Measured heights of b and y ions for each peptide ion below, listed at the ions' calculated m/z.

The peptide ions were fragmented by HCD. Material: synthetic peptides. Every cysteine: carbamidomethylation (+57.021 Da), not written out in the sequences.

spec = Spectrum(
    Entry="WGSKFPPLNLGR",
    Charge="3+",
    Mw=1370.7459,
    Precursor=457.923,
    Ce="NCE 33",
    mass_to_charge=[175.119, 232.140, 244.108, 331.140, 335.206, 345.224, 352.182, 383.732, 400.708, 459.267, 572.352, 593.341, 606.303, 669.404, 703.356, 766.457, 913.525],
    abundance=[1300, 1899, 600, 200, 1300, 2500, 1000, 4600, 500, 10000, 4600, 200, 900, 8901, 1000, 8301, 1600],
    label=["y1", "y2", "b2", "b3", "y6^2", "y3", "b6^2", "y7^2", "b7^2", "y4", "y5", "y11^2", "b5", "y6", "b6", "y7", "y8"]
)

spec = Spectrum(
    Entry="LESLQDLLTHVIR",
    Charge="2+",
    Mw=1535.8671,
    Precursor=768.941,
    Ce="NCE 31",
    mass_to_charge=[175.119, 243.134, 288.203, 330.166, 387.271, 443.250, 524.330, 547.819, 571.309, 604.362, 625.378, 647.878, 686.336, 712.399, 738.462, 799.420, 851.546, 912.504, 966.573, 1013.551, 1094.632, 1150.610, 1207.716, 1249.679, 1294.748, 1362.763, 1423.790],
    abundance=[2900, 5000, 2600, 4800, 2300, 1100, 4399, 1700, 600, 2200, 7798, 7700, 1300, 2300, 6499, 600, 4500, 400, 10000, 300, 7998, 400, 1300, 800, 3701, 900, 500],
    label=["y1", "b2", "y2", "b3", "y3", "b4", "y4", "y9^2", "b5", "y10^2", "y5", "y11^2", "b6", "y12^2", "y6", "b7", "y7", "b8", "y8", "b9", "y9", "b10", "y10", "b11", "y11", "b12", "y12"]
)

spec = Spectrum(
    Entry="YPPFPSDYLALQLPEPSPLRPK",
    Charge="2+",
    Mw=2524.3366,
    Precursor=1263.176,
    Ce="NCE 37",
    mass_to_charge=[147.113, 244.166, 261.123, 358.176, 505.245, 602.297, 610.404, 794.488, 923.531, 1011.057, 1020.584, 1133.118, 1133.668, 1181.644, 1261.726, 1374.810, 1445.848, 1558.932, 1721.995],
    abundance=[200, 900, 5698, 2900, 2100, 400, 1100, 8901, 400, 1000, 10000, 400, 3201, 4299, 2800, 2700, 2800, 1700, 2300],
    label=["y1", "y2", "b2", "b3", "b4", "b5", "y5", "y7", "y8", "y18^2", "y9", "y20^2", "y10", "y21^2", "y11", "y12", "y13", "y14", "y15"]
)

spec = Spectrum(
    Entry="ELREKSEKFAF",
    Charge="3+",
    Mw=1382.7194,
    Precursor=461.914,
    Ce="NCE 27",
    mass_to_charge=[166.086, 237.123, 364.684, 372.206, 399.235, 428.732, 436.727, 500.775, 512.287, 528.278, 571.304, 574.309, 609.828, 627.846, 641.329, 656.373, 728.361, 872.447],
    abundance=[9502, 1500, 500, 500, 500, 250, 250, 2000, 1000, 500, 1500, 2500, 10000, 1000, 1000, 1750, 2000, 500],
    label=["y1", "y2", "y6^2", "b6^2", "b3", "y7^2", "b7^2", "b8^2", "y4", "b4", "y9^2", "b9^2", "b10^2", "y10^2", "y5", "b5", "y6", "b7"]
)

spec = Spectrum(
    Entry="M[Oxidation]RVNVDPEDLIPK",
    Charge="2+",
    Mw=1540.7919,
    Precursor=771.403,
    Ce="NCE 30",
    mass_to_charge=[147.113, 244.166, 357.250, 470.334, 536.740, 593.282, 616.324, 731.350, 811.456, 957.446, 1072.473, 1185.557, 1298.641],
    abundance=[1100, 10000, 300, 300, 1801, 500, 600, 4399, 700, 200, 3101, 2400, 3401],
    label=["y1", "y2", "y3", "y4", "b9^2", "b10^2", "b5", "b6", "y7", "b8", "b9", "b10", "b11"]
)

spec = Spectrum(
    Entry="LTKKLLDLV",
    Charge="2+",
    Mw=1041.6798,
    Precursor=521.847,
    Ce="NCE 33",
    mass_to_charge=[118.086, 215.139, 231.170, 343.234, 346.197, 349.252, 406.766, 414.781, 463.308, 465.305, 471.329, 584.413, 697.497, 700.460, 812.524, 828.555, 925.608, 929.603],
    abundance=[3799, 2900, 3501, 300, 300, 300, 4299, 800, 2300, 3000, 1300, 2900, 3401, 2600, 10000, 4500, 2200, 2900],
    label=["y1", "b2", "y2", "b3", "y3", "b6^2", "b7^2", "y7^2", "b8^2", "y8^2", "b4", "b5", "b6", "y6", "b7", "y7", "b8", "y8"]
)

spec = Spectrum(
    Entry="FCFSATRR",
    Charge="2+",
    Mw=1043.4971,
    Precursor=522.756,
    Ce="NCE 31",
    mass_to_charge=[175.119, 252.156, 295.672, 308.106, 331.220, 369.206, 432.268, 449.222, 455.175, 503.305, 542.207, 590.337, 737.405, 870.393, 897.436],
    abundance=[8442, 222, 555, 10000, 444, 3000, 667, 7891, 778, 1111, 333, 2888, 4443, 3000, 667],
    label=["y1", "y4^2", "y5^2", "b2", "y2", "y6^2", "y3", "y7^2", "b3", "y4", "b4", "y5", "y6", "b7", "y7"]
)